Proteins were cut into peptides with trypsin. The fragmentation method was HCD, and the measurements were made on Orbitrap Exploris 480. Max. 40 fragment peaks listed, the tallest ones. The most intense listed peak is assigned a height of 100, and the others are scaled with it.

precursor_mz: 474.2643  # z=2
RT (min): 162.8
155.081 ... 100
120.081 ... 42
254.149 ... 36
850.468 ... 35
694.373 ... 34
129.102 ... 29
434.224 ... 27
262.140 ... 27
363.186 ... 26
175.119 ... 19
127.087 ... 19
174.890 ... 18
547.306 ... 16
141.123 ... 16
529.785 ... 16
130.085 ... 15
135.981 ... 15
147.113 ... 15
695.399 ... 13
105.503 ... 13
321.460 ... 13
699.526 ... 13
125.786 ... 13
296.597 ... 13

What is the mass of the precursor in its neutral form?
M = (m/z − 1.00728) × 2 = 946.514 Da.

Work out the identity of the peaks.
147.113 y1 +K, 262.140 y2 +D, 363.186 y3 +T, 434.224 y4 +A, 547.306 y5 +L, 694.373 y6 +F, 850.468 y8 +GV, 155.081 b2 +PG, 254.149 b3 +V, 129.102 y1-H2O, 130.085 y1-NH3, 127.087 a2, 120.081 imm. F

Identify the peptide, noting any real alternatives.
PGVFLATDK (99%)

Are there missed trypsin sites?
Count: 0.

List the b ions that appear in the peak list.
b2 and b3.

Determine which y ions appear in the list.
y1, y2, y3, y4, y5, y6 and y8.